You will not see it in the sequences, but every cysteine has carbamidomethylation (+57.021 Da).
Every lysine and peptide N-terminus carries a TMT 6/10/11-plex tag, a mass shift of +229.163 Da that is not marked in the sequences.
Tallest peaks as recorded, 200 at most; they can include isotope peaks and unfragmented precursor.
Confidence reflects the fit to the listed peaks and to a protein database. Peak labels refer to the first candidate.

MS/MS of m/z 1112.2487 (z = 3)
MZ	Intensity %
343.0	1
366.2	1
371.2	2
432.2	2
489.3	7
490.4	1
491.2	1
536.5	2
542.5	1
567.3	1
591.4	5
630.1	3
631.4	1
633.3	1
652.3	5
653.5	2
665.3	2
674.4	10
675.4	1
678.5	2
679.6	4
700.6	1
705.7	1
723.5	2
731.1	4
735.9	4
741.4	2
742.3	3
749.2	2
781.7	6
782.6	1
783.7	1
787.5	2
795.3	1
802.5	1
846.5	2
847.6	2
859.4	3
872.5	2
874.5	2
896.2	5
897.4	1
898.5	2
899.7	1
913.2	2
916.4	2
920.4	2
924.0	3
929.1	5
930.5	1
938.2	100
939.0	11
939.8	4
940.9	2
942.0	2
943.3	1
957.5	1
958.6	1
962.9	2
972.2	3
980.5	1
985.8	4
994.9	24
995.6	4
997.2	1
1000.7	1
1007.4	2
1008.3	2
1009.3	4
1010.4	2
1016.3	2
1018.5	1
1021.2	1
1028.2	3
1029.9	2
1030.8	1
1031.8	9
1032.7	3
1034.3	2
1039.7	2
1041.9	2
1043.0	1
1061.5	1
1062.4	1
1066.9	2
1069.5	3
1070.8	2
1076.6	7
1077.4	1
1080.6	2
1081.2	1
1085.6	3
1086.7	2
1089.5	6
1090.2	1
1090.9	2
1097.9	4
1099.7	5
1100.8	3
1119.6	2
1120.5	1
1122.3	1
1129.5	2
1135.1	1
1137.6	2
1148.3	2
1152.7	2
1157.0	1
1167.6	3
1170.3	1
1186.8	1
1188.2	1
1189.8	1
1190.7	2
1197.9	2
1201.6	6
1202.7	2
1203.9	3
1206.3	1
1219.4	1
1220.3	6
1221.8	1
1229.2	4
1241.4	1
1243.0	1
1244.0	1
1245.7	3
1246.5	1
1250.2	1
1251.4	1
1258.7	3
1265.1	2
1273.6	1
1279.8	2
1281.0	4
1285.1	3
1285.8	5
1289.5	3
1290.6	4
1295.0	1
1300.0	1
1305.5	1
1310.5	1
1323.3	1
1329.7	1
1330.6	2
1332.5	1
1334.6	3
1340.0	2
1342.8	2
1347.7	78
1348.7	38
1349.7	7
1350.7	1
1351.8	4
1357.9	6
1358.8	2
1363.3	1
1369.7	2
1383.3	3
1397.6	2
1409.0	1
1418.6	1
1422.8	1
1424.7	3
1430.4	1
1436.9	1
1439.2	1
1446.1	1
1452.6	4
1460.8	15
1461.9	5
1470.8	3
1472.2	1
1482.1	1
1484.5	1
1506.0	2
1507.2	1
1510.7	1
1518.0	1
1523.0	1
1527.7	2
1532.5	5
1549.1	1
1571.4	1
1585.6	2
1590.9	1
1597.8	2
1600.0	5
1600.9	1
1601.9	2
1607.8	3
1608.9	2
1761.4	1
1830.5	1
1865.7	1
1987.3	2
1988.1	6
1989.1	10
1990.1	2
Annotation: b16^2+ (938.2); y11 (1347.7); y11 13C (1348.7); b17^2+ (994.9); y12 (1460.8); y11^2+ (674.4); b8 (1031.8); y4 (489.3); b21^2+ (1220.3); b17 (1988.1); b12 (1357.9); y5 (652.3); y12 13C (1461.9); b19^2+ (1099.7); b14 (1600.0); b3 (591.4); b26^2+ (1532.5); b16-H2O^2+ (929.1); b11 (1258.7); b13 (1470.8); b8 13C (1032.7); y13 (1607.8); b6 (846.5); b4 (678.5); y3 (432.2); y20^2+ (1152.7); y11-NH3 (1330.6); y5 13C (653.5); y13 13C (1608.9); b6 13C (847.6); b12 13C (1358.8); b14 13C (1600.9)
Top candidate: LFTSPAGQGLGVLEQFIPLQLDEYGCPR (99%)
PTMs: only the fixed ones; Formula: C149[13C]4H237N36[15N]O44S; Monoisotopic mass: 3333.7270 Da; Mass error: -0.8 ppm; Share of listed intensity explained: 51%; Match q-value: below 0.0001; Neutral mass: 3333.724 Da; Order taken from the database: L1-T3, P5-A6, G7-Q8, G9-G11, P18-L19, Q20-L21, D22-E23, P27-R28

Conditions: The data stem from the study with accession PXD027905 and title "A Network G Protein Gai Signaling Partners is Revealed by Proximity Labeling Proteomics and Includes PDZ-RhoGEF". The sample was prepared from Homo sapiens. Protease for the digest: trypsin. MS/MS on Orbitrap Fusion, fragmentation by CID. Fragments were measured at unit resolution, so match them within 0.5 m/z.